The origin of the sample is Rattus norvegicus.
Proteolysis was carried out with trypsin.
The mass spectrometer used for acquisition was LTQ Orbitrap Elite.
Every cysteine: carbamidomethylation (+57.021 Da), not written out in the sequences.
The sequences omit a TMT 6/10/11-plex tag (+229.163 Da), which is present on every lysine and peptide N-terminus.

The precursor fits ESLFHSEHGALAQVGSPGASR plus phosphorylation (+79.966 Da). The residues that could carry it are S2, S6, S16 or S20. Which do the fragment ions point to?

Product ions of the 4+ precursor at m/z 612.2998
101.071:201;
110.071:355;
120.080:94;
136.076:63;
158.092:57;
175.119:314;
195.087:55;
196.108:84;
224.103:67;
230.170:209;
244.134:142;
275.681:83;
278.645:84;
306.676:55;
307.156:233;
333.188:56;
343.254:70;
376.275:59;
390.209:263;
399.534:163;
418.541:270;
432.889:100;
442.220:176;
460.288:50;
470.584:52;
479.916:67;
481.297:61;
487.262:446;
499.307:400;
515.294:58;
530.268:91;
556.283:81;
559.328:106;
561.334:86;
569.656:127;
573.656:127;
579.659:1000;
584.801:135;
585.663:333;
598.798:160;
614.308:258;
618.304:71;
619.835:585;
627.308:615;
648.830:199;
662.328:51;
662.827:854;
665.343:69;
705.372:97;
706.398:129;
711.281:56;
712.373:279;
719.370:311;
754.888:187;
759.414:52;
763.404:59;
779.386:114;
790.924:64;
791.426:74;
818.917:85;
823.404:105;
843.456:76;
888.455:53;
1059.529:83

y5(2+) at 244.134, y4 at 390.209 and y5 at 487.262 will fit S16 but will not fit S20. When tested against b9(2+) at 627.308, b10(2+) at 662.827 and b11(2+) at 719.370, the placement at S16 holds and the placement at S6 does not. S16 accounts for b9(2+) at 627.308, b10(2+) at 662.827 and b11(2+) at 719.370, which S2 cannot do. Site assignment: S16 (ESLFHSEHGALAQVGS[Phospho]PGASR).

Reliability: 99%
Peak annotations: 101.071 = immonium Q; 110.071 = immonium H; 120.080 = immonium F; 158.092 = y1-17; 175.119 = y1; 195.087 = int HG; 230.170 = intact tag; 244.134 = y5(2+); 278.645 = y6-98(2+); 307.156 = y7-98(2+); 333.188 = y3; 390.209 = y4; 399.534 = b8(3+); 418.541 = b9(3+); 442.220 = b10(3+); 479.916 = b11(3+); 487.262 = y5; 530.268 = b7(2+); 556.283 = y6-98; 559.328 = b3; 598.798 = b8(2+); 618.304 = b9-18(2+); 627.308 = b9(2+); 662.827 = b10(2+); 706.398 = b4; 711.281 = y7; 712.373 = y8-98; 719.370 = b11(2+); 754.888 = b12(2+); 818.917 = b13(2+); 843.456 = b5; 888.455 = b15-17(2+); 1059.529 = b7